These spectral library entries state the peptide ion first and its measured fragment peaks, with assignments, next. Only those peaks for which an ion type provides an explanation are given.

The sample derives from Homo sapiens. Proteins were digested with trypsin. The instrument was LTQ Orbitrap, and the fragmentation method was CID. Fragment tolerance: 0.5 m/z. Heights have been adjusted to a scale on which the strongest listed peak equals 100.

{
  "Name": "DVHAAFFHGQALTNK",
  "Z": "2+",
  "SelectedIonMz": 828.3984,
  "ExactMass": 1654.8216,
  "ms2": [[352.3,57,"b3"],[362.4,19,"y3"],[423.3,50,"b4"],[466.4,10,"a5"],[475.4,19,"y4"],[494.2,52,"b5"],[546.4,18,"y5"],[591.4,38,"b11^2"],[641.4,36,"b6"],[642.4,11,"b6 isotope"],[648.0,13,"b12^2"],[721.5,94,"y13^2"],[731.5,63,"y7"],[732.6,14,"y7 isotope"],[755.6,19,"b14^2"],[771.1,47,"y14^2"],[788.5,50,"b7"],[789.4,9,"b7 isotope"],[868.6,89,"y8"],[925.5,29,"b8"],[982.4,17,"b9"],[1015.6,91,"y9"],[1016.6,19,"y9 isotope"],[1110.6,36,"b10"],[1145.6,10,"y10-NH3"],[1162.6,100,"y10"],[1163.7,27,"y10 isotope"],[1181.6,29,"b11"],[1182.7,12,"b11 isotope"],[1233.6,91,"y11"],[1234.6,26,"y11 isotope"],[1294.6,51,"b12"],[1295.7,14,"b12 isotope"],[1304.7,88,"y12"],[1305.7,21,"y12 isotope"],[1377.7,25,"b13-H2O"]]
}
Estimated confidence: 99%

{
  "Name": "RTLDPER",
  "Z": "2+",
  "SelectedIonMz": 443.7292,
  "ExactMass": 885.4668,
  "ms2": [[175.1,10,"y1"],[304.3,2,"y2"],[383.4,5,"y3-H2O"],[401.3,97,"y3"],[402.3,3,"y3 isotope"],[468.3,4,"b4-H2O"],[469.5,13,"b4-NH3"],[486.3,100,"b4"],[487.4,3,"b4 isotope"],[516.3,7,"y4"],[517.3,2,"y4 isotope"],[583.4,2,"b5"],[730.5,2,"y6"]]
}
Estimated confidence: 98%

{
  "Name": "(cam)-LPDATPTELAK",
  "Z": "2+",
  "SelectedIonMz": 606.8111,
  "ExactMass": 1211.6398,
  "ms2": [[454.2,10,"b4"],[521.8,100,"y10^2"],[537.3,7,"b5-H2O"],[555.2,7,"b5"],[658.4,58,"y6"],[659.6,5,"y6 isotope"],[759.7,17,"y7"],[830.5,15,"y8"],[882.6,5,"b8"],[945.7,32,"y9"],[1042.6,66,"y10"]]
}
Estimated confidence: 85%